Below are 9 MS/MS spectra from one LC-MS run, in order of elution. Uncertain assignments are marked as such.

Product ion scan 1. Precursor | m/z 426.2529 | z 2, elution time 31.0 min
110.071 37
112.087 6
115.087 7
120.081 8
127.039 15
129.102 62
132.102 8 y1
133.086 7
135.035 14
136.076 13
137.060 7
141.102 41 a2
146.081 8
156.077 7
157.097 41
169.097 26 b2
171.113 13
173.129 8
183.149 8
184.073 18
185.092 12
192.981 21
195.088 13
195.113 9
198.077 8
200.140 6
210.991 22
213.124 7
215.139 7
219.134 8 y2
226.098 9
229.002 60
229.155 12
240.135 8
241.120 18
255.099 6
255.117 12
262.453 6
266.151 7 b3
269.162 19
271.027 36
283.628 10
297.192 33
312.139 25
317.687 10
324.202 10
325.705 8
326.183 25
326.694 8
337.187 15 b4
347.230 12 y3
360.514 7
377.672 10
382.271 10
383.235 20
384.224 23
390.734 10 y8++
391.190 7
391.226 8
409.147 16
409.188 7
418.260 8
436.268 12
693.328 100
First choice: APPAPAKSI
P(correct): 0.90
Lower-ranked matches: n/a
Elemental formula: C39H66N10O11
Monoisotopic mass: 850.4913 Da
Matched intensity: 12%
Species: Homo sapiens

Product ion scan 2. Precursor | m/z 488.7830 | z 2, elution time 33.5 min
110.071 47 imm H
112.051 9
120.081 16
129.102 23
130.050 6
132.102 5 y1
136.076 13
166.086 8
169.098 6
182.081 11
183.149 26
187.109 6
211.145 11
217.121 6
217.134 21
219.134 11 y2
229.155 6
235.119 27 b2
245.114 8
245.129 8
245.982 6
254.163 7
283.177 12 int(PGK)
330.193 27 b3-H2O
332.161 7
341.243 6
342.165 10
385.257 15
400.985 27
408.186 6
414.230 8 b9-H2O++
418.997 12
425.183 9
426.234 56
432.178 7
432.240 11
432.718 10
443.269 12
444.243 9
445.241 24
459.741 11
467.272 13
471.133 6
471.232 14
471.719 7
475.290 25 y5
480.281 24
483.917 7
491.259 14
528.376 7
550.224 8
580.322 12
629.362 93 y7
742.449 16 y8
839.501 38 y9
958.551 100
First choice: HPLPGKGASL
P(correct): 0.98
Lower-ranked matches: n/a
Elemental formula: C44H73N13O12
Monoisotopic mass: 975.5502 Da
Matched intensity: 33%
Species: Homo sapiens

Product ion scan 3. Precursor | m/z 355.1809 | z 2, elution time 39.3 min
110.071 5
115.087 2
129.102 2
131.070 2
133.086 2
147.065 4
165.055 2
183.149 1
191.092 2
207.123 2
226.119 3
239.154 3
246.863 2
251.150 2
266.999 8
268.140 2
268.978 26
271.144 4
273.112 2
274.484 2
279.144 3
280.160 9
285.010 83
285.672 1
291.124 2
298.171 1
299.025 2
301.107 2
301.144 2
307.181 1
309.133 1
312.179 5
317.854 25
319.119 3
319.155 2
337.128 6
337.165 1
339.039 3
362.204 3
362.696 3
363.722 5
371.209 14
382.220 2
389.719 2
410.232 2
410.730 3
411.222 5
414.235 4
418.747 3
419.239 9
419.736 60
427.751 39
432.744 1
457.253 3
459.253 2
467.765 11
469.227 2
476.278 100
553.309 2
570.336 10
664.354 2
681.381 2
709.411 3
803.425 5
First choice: unassigned

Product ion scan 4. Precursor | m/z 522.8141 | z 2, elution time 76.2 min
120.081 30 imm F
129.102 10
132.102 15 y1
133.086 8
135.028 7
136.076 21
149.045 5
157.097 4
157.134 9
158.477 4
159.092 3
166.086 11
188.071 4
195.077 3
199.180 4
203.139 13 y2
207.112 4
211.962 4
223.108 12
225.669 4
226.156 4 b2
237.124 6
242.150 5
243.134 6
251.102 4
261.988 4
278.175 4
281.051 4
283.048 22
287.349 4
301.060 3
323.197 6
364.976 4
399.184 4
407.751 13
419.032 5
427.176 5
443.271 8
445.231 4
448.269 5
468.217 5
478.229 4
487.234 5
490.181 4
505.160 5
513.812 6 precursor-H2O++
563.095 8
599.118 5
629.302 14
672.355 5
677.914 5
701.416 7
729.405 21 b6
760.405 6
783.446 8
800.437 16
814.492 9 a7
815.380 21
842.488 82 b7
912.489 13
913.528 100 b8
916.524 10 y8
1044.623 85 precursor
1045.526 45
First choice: KPREFALAL
P(correct): 0.80
Lower-ranked matches: n/a

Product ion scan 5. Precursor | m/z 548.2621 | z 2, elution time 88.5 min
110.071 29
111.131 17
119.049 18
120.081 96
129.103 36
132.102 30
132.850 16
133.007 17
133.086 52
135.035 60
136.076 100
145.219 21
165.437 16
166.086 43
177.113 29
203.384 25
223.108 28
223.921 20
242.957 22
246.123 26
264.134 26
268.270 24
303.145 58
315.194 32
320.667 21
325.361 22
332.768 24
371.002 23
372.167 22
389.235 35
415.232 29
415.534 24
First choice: unknown

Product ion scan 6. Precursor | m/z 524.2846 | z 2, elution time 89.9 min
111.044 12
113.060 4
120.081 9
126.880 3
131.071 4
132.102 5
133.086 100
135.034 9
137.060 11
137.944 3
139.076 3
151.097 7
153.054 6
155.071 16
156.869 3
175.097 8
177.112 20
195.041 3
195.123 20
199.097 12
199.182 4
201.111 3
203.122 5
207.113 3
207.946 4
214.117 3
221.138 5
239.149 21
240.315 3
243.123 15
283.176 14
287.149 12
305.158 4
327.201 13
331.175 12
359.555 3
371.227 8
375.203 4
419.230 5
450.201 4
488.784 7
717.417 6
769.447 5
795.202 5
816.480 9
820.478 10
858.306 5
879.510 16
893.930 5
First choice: unidentified

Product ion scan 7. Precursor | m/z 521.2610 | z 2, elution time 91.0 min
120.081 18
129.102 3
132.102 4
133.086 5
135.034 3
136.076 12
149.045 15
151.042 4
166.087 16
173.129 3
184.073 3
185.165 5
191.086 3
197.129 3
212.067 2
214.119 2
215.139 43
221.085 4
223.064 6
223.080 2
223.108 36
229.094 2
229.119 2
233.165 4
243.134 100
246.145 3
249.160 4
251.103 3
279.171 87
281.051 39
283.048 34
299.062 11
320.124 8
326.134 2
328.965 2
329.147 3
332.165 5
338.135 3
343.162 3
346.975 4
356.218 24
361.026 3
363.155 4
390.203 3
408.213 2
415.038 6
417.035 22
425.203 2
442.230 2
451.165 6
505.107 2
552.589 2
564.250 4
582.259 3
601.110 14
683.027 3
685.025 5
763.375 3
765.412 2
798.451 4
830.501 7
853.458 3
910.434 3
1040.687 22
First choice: not identified

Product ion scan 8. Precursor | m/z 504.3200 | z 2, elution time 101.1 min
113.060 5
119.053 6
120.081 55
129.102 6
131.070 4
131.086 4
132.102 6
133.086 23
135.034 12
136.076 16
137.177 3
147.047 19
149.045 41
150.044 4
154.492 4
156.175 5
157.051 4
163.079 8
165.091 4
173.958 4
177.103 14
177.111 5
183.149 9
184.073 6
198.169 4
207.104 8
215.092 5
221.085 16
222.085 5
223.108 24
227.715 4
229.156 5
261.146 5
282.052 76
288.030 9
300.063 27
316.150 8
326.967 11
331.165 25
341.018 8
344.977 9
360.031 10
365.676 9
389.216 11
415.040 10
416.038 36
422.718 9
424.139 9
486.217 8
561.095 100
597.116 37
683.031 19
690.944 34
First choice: unidentified

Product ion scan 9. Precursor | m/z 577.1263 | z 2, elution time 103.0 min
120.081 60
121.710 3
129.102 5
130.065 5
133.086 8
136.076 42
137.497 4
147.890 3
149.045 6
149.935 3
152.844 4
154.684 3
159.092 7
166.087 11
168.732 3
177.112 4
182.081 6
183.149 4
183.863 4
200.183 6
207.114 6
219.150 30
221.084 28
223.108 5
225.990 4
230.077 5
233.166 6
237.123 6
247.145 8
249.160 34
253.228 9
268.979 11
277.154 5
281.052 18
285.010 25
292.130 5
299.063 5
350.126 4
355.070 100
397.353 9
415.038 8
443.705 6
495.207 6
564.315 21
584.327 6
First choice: no confident match

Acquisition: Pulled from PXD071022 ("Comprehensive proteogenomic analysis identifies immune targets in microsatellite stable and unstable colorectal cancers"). The origin of the sample is Homo sapiens. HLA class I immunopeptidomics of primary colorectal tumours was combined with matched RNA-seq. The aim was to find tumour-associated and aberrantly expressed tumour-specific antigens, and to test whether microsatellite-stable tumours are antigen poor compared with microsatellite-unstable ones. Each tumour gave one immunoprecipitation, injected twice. Recorded for this sample: material: primary tumor tissue (colon); clinical group: mucinous adenocarcinoma; extract: HLA class I peptides (W6/32 immunoprecipitation). The samples were not digested with a protease. For these measurements the instrument was Orbitrap Ascend.